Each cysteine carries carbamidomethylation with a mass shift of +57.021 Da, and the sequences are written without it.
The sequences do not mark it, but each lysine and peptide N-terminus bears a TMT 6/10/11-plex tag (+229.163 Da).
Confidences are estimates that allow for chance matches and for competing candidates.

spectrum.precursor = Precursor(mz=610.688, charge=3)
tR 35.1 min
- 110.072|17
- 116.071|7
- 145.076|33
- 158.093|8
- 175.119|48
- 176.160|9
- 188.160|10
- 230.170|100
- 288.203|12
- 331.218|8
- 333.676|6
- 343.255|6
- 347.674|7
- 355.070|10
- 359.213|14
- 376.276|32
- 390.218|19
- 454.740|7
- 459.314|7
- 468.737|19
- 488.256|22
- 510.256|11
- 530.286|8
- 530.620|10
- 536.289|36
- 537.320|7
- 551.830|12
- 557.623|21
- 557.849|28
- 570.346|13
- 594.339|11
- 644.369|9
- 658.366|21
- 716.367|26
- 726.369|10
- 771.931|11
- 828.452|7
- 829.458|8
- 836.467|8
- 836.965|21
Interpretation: EEIDKNQINIR
Match probability: 99%
PTMs: only the fixed ones
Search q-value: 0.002
Protein match: Myosin-binding protein C, slow-type (Mybpc1, A0A571BEN1)
Measured neutral mass: 1829.042 Da
Matched peaks: 230.170 -> whole tag; 175.119 -> y1; 557.849 -> y7 2+; 716.367 -> b4; 488.256 -> b2; 658.366 -> b7 2+; 359.213 -> b1; 288.203 -> y2; 594.339 -> b6 2+; 771.931 -> b9 2+; 158.093 -> y1-NH3; 331.218 -> a1; 537.320 -> b5 2+

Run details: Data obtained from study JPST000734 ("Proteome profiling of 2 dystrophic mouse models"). Sampled organism(s): Mus musculus. The sample: strain: C57BL/6 background; material: tibialis anterior muscle; health: mixed: healthy and Duchenne muscular dystrophy models; time: 16 weeks of age; multiplexed genotypes: wild type, mdx, mdx52 (3 mice each); fraction: IEF fraction 56. The proteins underwent trypsin digestion. Acquisition: HCD on Q Exactive.